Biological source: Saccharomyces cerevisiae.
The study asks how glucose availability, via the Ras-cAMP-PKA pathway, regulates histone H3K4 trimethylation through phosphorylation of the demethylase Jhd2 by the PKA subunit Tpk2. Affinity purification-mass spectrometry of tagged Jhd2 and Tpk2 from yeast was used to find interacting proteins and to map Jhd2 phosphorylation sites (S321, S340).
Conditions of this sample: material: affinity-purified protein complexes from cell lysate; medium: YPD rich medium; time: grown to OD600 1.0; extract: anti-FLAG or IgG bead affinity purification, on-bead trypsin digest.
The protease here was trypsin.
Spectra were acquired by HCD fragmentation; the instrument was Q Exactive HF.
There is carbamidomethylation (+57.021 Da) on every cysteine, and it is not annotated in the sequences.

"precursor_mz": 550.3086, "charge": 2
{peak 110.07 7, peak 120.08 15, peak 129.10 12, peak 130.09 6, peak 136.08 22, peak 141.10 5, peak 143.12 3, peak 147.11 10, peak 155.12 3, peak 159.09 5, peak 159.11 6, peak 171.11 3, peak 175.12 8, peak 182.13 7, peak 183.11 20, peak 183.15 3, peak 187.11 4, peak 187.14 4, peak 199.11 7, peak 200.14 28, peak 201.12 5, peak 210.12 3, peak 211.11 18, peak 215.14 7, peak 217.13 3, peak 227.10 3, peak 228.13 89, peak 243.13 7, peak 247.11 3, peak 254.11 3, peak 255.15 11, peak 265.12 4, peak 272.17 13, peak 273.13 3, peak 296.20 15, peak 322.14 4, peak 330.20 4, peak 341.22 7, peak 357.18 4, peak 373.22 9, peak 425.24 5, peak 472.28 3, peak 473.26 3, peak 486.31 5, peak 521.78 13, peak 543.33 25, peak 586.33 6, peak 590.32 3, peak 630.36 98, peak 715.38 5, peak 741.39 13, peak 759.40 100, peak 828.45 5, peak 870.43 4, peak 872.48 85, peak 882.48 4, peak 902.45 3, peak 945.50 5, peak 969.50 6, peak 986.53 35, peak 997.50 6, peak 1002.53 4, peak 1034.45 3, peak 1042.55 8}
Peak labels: 175.12: y(1), 272.17: y(2), 373.22: y(3), 486.31: y(4), 543.33: y(5), 630.36: y(6), 759.40: y(7), 872.48: y(8), 986.53: y(9), 228.13: b(2), 341.22: b(3), 828.45: b(8), 255.15: y(2)-NH3, 741.39: y(7)-H2O, 969.50: y(9)-NH3, 210.12: b(2)-H2O, 211.11: b(2)-NH3, 200.14: a(2), 143.12: internal-GL-CO, 171.11: internal-GL, 187.14: internal-LT-CO, 199.11: internal-TP, 215.14: internal-LT, 243.13: internal-IE, 357.18: internal-NIE
Matches:
1) INIESGLTPR (confidence 0.99)
Formula: C47H82N14O16; Theoretical neutral mass: 1098.6033 Da; Bond coverage: 9 of 9; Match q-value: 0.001; Organism: Saccharomyces cerevisiae; Residues the ladder does not order: none